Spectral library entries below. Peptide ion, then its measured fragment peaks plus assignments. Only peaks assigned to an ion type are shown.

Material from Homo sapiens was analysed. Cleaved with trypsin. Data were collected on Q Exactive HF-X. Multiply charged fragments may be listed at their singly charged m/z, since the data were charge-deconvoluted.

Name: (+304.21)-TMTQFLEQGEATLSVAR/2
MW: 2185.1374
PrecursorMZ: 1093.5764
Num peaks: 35
120.081 155 immonium F
158.092 85 y1-17
175.119 562 y1
229.130 91 y2-17
246.156 112 y2
305.215 326 tag ion
378.268 114 a1
406.263 555 b1
432.256 163 y4
509.309 64 a2
537.303 262 b2
545.341 125 y5
610.356 71 a3
638.351 242 b3
646.389 108 y6
717.426 437 y7
738.417 91 a4
748.398 75 b4-18
766.410 430 b4
885.483 122 y9-18
903.491 277 y9
913.478 431 b5
1014.526 118 y10-17
1026.564 267 b6
1031.550 422 y10
1155.607 264 b7
1160.592 302 y11
1273.676 301 y12
1283.667 98 b8
1340.685 92 b9
1420.746 325 y13
1531.783 107 y14-17
1548.805 165 y14
1649.852 264 y15
2186.149 999 precursor
Chance of being right: 0.99